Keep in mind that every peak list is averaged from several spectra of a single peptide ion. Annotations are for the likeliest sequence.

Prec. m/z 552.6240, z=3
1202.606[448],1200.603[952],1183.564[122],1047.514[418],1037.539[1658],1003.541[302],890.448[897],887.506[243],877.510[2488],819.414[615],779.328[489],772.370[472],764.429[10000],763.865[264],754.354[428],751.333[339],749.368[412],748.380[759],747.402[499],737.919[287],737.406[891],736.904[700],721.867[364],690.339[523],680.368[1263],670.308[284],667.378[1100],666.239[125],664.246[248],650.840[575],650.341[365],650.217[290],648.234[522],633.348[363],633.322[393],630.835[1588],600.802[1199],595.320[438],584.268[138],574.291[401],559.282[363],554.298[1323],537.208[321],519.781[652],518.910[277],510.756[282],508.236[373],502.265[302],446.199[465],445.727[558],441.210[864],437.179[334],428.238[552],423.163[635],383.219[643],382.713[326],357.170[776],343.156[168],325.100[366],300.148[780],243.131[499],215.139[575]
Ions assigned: 441.210 (y3+ +HER), 554.298 (y4+ +I), 667.378 (y5+ +L), 764.429 (y6+ +P), 382.713 (y6++), 877.510 (y7+ +L), 1037.539 (y8+ +C[Carbamidomethyl]), 1200.603 (y9+ +Y), 600.802 (y9++), 650.341 (y10++ +V), 243.131 (b2+ +LE), 357.170 (b3+ +N), 779.328 (b6+ +VYC[Carbamidomethyl]), 747.402 (y6-NH3+), 510.756 (y8-NH3++), 1183.564 (y9-NH3+), 215.139 (a2+), 751.333 (a6+), 343.156 (int(ENV)), 423.163 (int(VYC[Carbamidomethyl])), 437.179 (int(YC[Carbamidomethyl]L)), 537.208 (int(NVYC[Carbamidomethyl])), 650.840 (y10++ iso1)
Best hit: LENVYC[Carbamidomethyl]LPLIHER (very high, 99%)
Explained intensity: 57%

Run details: Sample: Zea mays. Peptides were fragmented with CID.